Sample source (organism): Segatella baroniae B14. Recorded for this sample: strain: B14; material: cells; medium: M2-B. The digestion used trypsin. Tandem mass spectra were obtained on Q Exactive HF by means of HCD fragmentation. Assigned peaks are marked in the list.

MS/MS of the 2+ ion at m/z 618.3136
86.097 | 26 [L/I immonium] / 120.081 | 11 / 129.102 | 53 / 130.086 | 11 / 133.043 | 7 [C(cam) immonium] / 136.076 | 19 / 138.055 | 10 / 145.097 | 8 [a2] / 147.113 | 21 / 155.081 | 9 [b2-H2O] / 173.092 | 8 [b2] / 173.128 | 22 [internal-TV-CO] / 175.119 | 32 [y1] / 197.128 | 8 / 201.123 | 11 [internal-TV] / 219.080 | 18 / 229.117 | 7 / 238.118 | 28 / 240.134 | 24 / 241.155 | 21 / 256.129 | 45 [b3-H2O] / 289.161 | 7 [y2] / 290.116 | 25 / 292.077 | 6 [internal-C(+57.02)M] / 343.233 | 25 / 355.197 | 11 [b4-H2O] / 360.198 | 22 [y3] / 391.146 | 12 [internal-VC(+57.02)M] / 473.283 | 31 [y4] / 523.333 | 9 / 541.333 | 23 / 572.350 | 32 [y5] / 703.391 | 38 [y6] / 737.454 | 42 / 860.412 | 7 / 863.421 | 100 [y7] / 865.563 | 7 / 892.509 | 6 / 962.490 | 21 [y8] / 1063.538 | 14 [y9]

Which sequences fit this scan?
1) ATTVC(+57.02)MVIANR 99%

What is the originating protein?
Uridine phosphorylase (udp, D8DYI9), residues 256 to 266.

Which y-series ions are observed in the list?
y1, y2, y3, y4, y5, y6, y7, y8 and y9.

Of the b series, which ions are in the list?
b2.